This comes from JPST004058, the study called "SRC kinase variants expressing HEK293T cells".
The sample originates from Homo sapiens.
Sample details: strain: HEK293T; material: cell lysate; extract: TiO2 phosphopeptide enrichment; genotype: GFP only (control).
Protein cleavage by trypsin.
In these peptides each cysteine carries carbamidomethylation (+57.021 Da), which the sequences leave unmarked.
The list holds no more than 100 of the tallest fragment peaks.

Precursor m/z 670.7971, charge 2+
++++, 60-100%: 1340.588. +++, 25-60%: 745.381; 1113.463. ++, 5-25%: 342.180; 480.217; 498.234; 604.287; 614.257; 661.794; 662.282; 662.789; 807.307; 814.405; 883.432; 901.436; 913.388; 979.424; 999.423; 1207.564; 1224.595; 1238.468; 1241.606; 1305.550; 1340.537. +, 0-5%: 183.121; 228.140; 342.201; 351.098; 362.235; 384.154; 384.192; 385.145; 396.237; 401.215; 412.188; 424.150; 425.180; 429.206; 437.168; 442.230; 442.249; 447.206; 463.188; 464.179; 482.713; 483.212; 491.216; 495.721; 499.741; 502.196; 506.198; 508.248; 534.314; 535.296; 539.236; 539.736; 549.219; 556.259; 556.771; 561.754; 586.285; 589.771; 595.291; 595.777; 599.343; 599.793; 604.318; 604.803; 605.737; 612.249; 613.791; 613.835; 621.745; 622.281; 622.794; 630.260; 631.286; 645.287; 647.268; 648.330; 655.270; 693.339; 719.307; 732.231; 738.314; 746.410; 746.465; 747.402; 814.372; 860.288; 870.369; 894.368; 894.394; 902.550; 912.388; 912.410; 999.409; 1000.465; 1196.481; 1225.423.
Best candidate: LNNSS(+79.97)PNSSGGVK
Assignment confidence: near certain
Calculated mass: 1339.5769 Da
Precursor mass error: +2.0 ppm
Bonds covered: 7 of 12
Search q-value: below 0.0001
Protein: RNA polymerase II elongation factor ELL2 (ELL2, O00472)
Protein positions: 499-511
Neutral mass: 1339.580 Da
Stretches of unproven order: S8-K13
Assigned peaks: 342.180 (b3) | 401.215 (a4) | 412.188 (b4-NH3) | 429.206 (b4) | 498.234 (b5-H3PO4) | 508.248 (y11-H3PO4²⁺) | 595.291 (b6-H3PO4) | 605.737 (y12-NH3²⁺) | 614.257 (y12²⁺) | 648.330 (y7) | 661.794 (parent-H2O²⁺) | 662.282 (parent-NH3²⁺) | 662.789 (parent-NH3²⁺ M+1) | 745.381 (y8) | 807.307 (b7) | 814.405 (y9-H3PO4) | 894.368 (y9-H2O) | 901.436 (y10-H3PO4) | 912.388 (y9) | 999.409 (y10) | 1113.463 (y11) | 1340.588 (parent)